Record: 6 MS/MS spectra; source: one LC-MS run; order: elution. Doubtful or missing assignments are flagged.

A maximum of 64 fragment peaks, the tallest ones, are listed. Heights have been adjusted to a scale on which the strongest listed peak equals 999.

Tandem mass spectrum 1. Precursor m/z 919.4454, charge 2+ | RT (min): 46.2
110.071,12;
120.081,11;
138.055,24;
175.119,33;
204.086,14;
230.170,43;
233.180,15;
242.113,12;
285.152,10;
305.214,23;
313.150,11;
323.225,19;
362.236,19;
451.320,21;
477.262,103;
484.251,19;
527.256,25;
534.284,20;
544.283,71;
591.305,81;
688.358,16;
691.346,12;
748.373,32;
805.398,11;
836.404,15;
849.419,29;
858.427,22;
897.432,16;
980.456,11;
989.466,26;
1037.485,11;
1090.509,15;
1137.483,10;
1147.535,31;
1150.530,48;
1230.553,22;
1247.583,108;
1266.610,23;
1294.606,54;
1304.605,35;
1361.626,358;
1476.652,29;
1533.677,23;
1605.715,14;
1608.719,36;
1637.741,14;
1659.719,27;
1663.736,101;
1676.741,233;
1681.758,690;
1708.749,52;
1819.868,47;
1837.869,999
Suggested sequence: [TMTpro]-GDGGPP[Oxidation]GMTGFP[Oxidation]GAAGR (likely)
Annotated peaks:
1837.869 → parent
1361.626 → y_15
1247.583 → y_13
477.262 → b_2
591.305 → b_4
544.283 → y_6
1294.606 → b_11
1150.530 → y_12
1304.605 → y_14
175.119 → y_1
748.373 → y_8
1147.535 → b_10
1476.652 → y_16
849.419 → y_9
989.466 → b_8
527.256 → y_6-17
1266.610 → a_11
305.214 → cleaved tag
1230.553 → y_13-17
858.427 → b_7
534.284 → b_3
362.236 → b_1
688.358 → b_5
1090.509 → b_9
242.113 → int(P[Oxidation]GA)
691.346 → y_7
980.456 → y_10
313.150 → int(P[Oxidation]GAA)
120.081 → imm. F
1037.485 → y_11

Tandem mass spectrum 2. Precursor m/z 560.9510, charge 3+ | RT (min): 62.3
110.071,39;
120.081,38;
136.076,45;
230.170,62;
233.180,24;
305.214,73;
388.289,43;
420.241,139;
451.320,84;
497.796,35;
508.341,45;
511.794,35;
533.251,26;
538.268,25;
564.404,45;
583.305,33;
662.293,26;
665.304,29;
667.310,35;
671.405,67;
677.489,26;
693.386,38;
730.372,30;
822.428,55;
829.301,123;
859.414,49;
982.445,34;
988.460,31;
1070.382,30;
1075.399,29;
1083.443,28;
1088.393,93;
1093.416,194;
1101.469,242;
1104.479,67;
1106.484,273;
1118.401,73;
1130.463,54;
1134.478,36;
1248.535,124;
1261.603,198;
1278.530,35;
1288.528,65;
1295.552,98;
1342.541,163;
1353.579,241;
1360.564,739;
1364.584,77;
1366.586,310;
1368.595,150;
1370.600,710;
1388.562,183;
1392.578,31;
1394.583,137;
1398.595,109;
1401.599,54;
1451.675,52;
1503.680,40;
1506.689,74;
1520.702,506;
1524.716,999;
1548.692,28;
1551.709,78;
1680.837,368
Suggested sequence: [TMTpro]-DYFEEYGK[TMTpro] plus a sodium ion in place of a proton (+21.982 Da), site not determined (possible)
Annotated peaks:
1680.837 → parent
1261.603 → y_7
420.241 → b_1
451.320 → y_1
305.214 → cleaved tag
671.405 → y_3
822.428 → y_4
859.414 → b_4
136.076 → imm. Y
508.341 → y_2
120.081 → imm. F
583.305 → b_2
730.372 → b_3

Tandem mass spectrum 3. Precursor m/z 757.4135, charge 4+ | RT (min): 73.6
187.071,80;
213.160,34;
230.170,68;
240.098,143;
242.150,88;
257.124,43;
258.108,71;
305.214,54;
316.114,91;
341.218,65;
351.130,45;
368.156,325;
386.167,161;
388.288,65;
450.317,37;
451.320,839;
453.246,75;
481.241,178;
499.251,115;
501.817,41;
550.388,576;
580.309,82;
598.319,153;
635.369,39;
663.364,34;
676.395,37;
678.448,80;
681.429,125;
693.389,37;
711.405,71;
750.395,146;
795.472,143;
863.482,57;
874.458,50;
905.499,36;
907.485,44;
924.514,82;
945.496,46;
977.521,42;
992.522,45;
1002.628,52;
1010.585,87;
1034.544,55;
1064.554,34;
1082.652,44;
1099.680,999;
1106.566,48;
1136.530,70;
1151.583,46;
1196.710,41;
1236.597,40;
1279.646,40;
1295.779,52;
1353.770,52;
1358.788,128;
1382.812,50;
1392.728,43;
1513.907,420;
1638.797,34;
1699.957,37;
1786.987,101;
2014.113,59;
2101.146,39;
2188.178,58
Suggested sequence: EQQIVIQSSGGLSK[TMTpro]DDIENMVK[TMTpro] (confident)
Annotated peaks:
451.320 → y_1
550.388 → y_2
368.156 → b_3-18
481.241 → b_4-18
386.167 → b_3
598.319 → b_5
750.395 → int(SK[TMTpro]DD)
240.098 → b_2-18
795.472 → y_4
681.429 → y_3
499.251 → b_4
1786.987 → y_10
242.150 → int(QI)
580.309 → b_5-18
924.514 → y_5
258.108 → b_2
711.405 → b_6
341.218 → y_3^2
2014.113 → y_13
2188.178 → y_15
305.214 → cleaved tag
907.485 → y_5-17
257.124 → int(QQ)
2101.146 → y_14
635.369 → int(SK[TMTpro]D)
1699.957 → y_9
693.389 → b_6-18
663.364 → int(K[TMTpro]DD)
213.160 → int(IV)

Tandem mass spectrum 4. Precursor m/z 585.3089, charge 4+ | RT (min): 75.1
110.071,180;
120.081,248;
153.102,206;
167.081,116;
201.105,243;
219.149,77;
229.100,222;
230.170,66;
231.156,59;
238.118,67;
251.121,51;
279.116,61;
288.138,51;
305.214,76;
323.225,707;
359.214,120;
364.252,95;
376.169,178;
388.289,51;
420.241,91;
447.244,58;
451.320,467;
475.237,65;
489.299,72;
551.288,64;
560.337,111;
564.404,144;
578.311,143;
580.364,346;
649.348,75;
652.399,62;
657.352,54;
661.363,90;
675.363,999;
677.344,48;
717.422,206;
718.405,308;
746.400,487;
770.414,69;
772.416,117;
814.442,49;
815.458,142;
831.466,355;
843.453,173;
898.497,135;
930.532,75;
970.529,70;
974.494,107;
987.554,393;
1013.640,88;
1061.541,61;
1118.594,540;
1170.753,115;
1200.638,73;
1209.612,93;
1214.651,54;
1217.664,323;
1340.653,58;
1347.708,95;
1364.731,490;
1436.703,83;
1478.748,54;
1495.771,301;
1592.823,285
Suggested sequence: [TMTpro]-PSADAPMFVMGVNHEK[TMTpro] (confident)
Annotated peaks:
675.363 → b_4
1118.594 → y_7
1364.731 → y_9
746.400 → b_5
451.320 → y_1
987.554 → y_6
831.466 → y_4
580.364 → y_2
1217.664 → y_8
718.405 → a_5
1495.771 → y_10
1592.823 → y_11
120.081 → imm. F
201.105 → int(PM-28)
229.100 → int(PM)
717.422 → y_3
110.071 → imm. H
376.169 → int(PMF)
843.453 → b_6
815.458 → a_6
359.214 → y_3^2
560.337 → b_3
974.494 → b_7
1347.708 → y_9-17
305.214 → cleaved tag
930.532 → y_5
1200.638 → y_8-17
489.299 → b_2
970.529 → y_6-17
475.237 → int(PMFV)
551.288 → y_7-17^2
279.116 → int(MF)
657.352 → b_4-18
1478.748 → y_10-17
251.121 → int(MF-28)
288.138 → int(VMG)
814.442 → y_4-17

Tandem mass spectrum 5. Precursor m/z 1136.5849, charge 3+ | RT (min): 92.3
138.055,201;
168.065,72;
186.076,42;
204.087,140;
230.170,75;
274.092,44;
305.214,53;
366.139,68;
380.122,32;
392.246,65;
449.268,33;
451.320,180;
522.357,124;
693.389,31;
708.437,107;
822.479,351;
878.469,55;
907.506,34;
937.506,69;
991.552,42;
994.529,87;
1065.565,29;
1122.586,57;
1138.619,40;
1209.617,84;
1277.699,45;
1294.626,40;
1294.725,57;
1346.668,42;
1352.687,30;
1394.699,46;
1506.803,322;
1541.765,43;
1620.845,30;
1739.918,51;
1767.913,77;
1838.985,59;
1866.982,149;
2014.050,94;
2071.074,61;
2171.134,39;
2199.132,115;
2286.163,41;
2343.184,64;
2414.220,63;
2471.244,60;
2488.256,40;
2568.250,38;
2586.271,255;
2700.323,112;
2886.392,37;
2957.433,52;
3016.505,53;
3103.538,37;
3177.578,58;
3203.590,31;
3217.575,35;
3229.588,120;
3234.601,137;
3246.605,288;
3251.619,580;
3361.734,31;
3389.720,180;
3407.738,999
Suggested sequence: [TMTpro]-SGPFGQIFRPDNFVFGQSGAGN[Deamidated]NWAK[TMTpro] (confident)
Annotated peaks:
3407.738 → parent
822.479 → y_4
1506.803 → b_11
2586.271 → b_22
451.320 → y_1
1866.982 → b_14
522.357 → y_2
2199.132 → b_17
2700.323 → b_23
708.437 → y_3
2014.050 → b_15
994.529 → y_6
1209.617 → y_9
1767.913 → b_13
937.506 → y_5
392.246 → b_1
2343.184 → b_19
2414.220 → b_20
2071.074 → b_16
2471.244 → b_21
1838.985 → a_14
1122.586 → y_8
1294.725 → b_9
878.469 → b_6
3016.505 → y_25
305.214 → cleaved tag
2957.433 → b_25
1739.918 → a_13
1394.699 → y_11
1277.699 → b_9-17
1541.765 → y_12
991.552 → b_7
2286.163 → b_18
1138.619 → b_8
2171.134 → a_17
2568.250 → b_22-18
2886.392 → b_24
449.268 → b_2
693.389 → b_4
1620.845 → b_12
1065.565 → y_7

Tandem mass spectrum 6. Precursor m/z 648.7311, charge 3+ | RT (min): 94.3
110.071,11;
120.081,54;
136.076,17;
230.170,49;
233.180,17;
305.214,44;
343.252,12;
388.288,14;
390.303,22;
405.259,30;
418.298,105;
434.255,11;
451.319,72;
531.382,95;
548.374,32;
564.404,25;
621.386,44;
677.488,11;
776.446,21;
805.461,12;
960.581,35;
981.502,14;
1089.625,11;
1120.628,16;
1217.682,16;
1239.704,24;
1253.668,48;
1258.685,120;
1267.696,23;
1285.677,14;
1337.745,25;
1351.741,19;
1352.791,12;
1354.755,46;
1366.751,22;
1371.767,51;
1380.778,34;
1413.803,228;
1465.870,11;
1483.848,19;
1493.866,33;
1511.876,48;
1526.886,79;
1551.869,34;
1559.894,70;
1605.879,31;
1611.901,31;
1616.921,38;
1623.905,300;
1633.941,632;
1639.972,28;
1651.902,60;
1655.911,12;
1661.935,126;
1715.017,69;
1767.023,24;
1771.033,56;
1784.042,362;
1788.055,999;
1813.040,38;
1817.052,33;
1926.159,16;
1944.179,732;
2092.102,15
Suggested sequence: [TMTpro]-LLPVQENFLLK[TMTpro] plus a sodium ion in place of a proton (+21.982 Da), site not determined (probable)
Annotated peaks:
1944.179 → parent
1413.803 → y_9
418.298 → b_1
531.382 → b_2
1526.886 → y_10
451.319 → y_1
120.081 → imm. F
305.214 → cleaved tag
1380.778 → b_9
1493.866 → b_10
564.404 → y_2
1239.704 → a_8
1267.696 → b_8
390.303 → a_1
1217.682 → y_7
1120.628 → b_7
1352.791 → a_9
1089.625 → y_6
1465.870 → a_10
677.488 → y_3

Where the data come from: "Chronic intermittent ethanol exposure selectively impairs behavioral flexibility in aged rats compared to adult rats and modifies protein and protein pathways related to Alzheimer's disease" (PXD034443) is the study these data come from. Organism of origin: Rattus norvegicus. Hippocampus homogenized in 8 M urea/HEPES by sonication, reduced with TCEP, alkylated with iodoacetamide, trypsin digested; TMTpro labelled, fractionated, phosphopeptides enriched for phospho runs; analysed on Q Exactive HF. Conditions of this sample: material: hippocampus; time: young adult (8 weeks old at start); tmt mix: ethanol gavage and water gavage rats; fraction: 19. Digestion: trypsin. Mass spectrometer: Q Exactive HF.